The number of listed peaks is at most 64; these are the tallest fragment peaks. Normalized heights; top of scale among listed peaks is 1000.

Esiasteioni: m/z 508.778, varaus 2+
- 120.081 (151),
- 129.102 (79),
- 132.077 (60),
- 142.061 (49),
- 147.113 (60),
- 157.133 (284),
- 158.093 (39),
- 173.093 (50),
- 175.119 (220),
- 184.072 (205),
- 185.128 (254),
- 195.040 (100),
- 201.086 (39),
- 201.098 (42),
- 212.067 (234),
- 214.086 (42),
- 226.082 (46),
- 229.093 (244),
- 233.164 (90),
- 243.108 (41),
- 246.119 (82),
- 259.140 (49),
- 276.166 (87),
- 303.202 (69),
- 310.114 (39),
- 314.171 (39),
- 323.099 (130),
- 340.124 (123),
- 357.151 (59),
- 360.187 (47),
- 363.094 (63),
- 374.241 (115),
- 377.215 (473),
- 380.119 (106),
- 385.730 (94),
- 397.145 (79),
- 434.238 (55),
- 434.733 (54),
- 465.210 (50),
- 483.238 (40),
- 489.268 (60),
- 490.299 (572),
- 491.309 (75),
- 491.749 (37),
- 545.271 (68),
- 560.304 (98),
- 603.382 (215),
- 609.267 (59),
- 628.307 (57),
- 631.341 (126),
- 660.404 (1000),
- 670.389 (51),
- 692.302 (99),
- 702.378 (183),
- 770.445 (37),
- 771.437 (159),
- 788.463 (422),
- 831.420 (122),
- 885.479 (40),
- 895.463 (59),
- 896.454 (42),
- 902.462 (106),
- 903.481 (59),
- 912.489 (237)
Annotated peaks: y1-17 = 158.093; y1 = 175.119; a2 = 201.098; b2-17 = 212.067; b2 = 229.093; int NQ = 243.108; y2-17 = 259.140; y2 = 276.166; b3-17 = 340.124; b3 = 357.151; y3-17 = 360.187; y3 = 377.215; y7-18^2+ = 385.730; b4-17 = 397.145; y4 = 490.299; y5 = 603.382; y6 = 660.404; y7-18 = 770.445; y7-17 = 771.437; y7 = 788.463; y8-17 = 885.479
Sequence: NNQGLITTR
Chance of being right: 0.85
Alternative assignments: NNQGIITTR, probability 0.10
The sequence fits with Ile and with Leu.
Elemental formula: C41H73N15O15
Calculated mass: 1015.5411 Da
Matched intensity: 52%
Bond coverage: 7 of 8
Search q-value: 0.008
Measured neutral mass: 1015.541 Da
Residues the ladder does not order: none

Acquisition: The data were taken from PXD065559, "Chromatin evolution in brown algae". Recorded for this sample: organism: Undaria pinnatifida; medium: Provasoli enriched seawater; extract: acid-extracted histones, in-gel trypsin digest; method: Orbitrap Astral, data-dependent acquisition. Protein cleavage by trypsin. Spectra were acquired by HCD fragmentation.